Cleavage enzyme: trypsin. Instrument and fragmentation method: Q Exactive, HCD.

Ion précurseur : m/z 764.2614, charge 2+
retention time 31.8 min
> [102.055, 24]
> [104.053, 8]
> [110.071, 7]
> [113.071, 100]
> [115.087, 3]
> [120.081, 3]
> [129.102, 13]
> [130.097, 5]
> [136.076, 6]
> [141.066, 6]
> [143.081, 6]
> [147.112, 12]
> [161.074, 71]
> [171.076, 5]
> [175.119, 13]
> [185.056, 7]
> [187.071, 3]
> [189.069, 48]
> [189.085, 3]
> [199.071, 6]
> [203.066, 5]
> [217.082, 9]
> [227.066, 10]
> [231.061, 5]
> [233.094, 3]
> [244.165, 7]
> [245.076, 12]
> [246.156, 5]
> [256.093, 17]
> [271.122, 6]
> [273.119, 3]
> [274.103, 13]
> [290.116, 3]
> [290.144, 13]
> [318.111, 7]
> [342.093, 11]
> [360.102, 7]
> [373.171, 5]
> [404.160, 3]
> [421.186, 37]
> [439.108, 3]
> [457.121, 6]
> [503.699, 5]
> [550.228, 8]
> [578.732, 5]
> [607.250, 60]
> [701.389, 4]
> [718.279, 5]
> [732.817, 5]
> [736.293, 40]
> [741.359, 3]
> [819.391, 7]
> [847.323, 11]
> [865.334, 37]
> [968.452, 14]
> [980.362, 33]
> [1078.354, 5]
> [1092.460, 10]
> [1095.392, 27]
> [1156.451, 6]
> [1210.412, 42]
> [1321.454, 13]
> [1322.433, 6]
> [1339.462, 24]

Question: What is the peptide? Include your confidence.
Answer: GMEDDDEEGEMRD
Est. probability: 99%

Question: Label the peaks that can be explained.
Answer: a2 = 161.074; y5 = 607.250; b2 = 189.069; y10 = 1210.412; y6 = 736.293; y3 = 421.186; y7 = 865.334; y8 = 980.362; y9 = 1095.392; y11 = 1339.462; immonium E = 102.055; y11-18 = 1321.454; y2 = 290.144; internal-ED = 245.076; y7-18 = 847.323; internal-EDD-18 = 342.093; internal-ED-18 = 227.066; internal-ED-28 = 217.082; immonium M = 104.053; y4 = 550.228; internal-EDD = 360.102; b3 = 318.111; y11-17 = 1322.433; y6-18 = 718.279; internal-DD-28 = 203.066; y9-17 = 1078.354; internal-DD = 231.061; y3-17 = 404.160; a3 = 290.116; y2-17 = 273.119; internal-EG = 187.071